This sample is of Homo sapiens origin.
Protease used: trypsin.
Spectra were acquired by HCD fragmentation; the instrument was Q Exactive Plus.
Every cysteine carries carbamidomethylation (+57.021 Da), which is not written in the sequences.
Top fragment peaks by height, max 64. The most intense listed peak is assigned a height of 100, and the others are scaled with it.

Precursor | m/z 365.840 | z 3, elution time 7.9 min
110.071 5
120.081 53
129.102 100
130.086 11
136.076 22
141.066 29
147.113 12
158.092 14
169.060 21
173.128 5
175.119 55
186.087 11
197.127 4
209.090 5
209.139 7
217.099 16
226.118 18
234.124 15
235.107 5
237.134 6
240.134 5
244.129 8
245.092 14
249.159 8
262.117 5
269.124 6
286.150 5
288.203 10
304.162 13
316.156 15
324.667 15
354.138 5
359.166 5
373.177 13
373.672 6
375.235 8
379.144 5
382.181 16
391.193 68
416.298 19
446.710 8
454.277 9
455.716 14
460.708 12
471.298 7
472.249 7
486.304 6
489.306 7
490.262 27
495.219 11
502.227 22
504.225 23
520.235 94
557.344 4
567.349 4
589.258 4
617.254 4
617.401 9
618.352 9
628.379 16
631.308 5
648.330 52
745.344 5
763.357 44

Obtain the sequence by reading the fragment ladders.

Precursor m/z 365.840, charge 3+, neutral mass 1094.498 Da.

Start at 19.018 (water plus a proton) and follow the y series from the C-terminus:
y1 175.119: +156.101 = R
y2 304.162: +129.043 = E
y3 391.193: +87.031 = S
y4 520.235: +129.042 = E
y5 648.330: +128.095 = K
y6 763.357: +115.027 = D
Remaining mass between the last y ion and MH+: 332.15 = an open gap

So far the sequence reads [332.15]DKESER, with masses in place of the unread parts.

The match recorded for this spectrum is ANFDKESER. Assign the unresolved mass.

ANF weighs 332.148, for the gap of 332.15.
The peptide's calculated mass is 1094.499 Da.

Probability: 0.99
What each peak is:
* 520.235 = y4
* 391.193 = y3
* 175.119 = y1
* 120.081 = imm(F)
* 648.330 = y5
* 763.357 = y6
* 504.225 = y8-NH3(2+)
* 502.227 = y4-H2O
* 169.060 = b2-NH3
* 382.181 = y6(2+)
* 324.667 = y5(2+)
* 234.124 = NF-CO internal
* 316.156 = y5-NH3(2+)
* 455.716 = y7(2+)
* 158.092 = a2
* 304.162 = y2
* 186.087 = b2
* 446.710 = y7-H2O(2+)
* 244.129 = DK internal
* 373.672 = y6-NH3(2+)
* 745.344 = y6-H2O
* 286.150 = y2-H2O
* 631.308 = y5-NH3
* 262.117 = NF internal